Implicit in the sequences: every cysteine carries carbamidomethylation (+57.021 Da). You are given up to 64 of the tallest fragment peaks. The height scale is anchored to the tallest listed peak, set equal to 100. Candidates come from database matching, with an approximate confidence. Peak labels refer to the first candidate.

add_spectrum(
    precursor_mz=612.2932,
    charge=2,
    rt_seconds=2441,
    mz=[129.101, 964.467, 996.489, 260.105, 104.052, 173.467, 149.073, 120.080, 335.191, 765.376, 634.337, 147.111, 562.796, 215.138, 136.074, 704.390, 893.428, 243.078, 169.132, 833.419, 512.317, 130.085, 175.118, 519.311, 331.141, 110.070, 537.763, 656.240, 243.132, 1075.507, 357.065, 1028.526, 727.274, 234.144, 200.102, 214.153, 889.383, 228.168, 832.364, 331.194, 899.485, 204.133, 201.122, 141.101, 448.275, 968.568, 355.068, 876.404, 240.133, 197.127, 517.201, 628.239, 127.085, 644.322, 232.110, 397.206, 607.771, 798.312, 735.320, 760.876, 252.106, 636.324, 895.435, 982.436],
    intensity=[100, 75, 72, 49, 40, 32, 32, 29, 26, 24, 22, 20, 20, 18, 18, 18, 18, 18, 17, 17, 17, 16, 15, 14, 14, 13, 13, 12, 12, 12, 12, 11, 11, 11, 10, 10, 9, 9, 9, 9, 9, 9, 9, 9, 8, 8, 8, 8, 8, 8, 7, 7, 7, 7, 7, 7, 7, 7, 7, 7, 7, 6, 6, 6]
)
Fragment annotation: 104.05 is immonium M; 129.10 is y1-H2O; 130.09 is y1-NH3; 147.11 is y1; 232.11 is a2; 234.14 is y2; 243.08 is b2-NH3; 260.11 is b2; 331.14 is b3; 335.19 is y3; 448.28 is y4; 519.31 is y5; 537.76 is y10-H2O²⁺; 634.34 is y6; 765.38 is y7; 876.40 is y8-NH3; 889.38 is b8; 893.43 is y8; 964.47 is y9; 1075.51 is y10-NH3
Top candidate: MQAQMDAITSK 99%
PTMs: none
Elemental formula: C49H86N14O18S2
Calculated monoisotopic mass: 1222.5686 Da
Precursor mass error: +2.7 ppm
Intensity explained: 47%
Observed mass: 1222.572 Da
Order not fixed by the main ion series: M1-Q2

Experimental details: This one is from Labeo rohita. Proteomic comparison of intestine tissue of Labeo rohita (rohu) infected with Aeromonas hydrophila versus PBS-injected controls, sampled 48 hours after challenge. Label-free discovery proteomics on four pooled samples per group, with targeted SRM validation. The sample: material: intestine tissue; treatment: vehicle (PBS injection); time: 48 hours post infection. Peptides were generated by digestion with trypsin. Fragmentation: HCD; instrument: Orbitrap Fusion.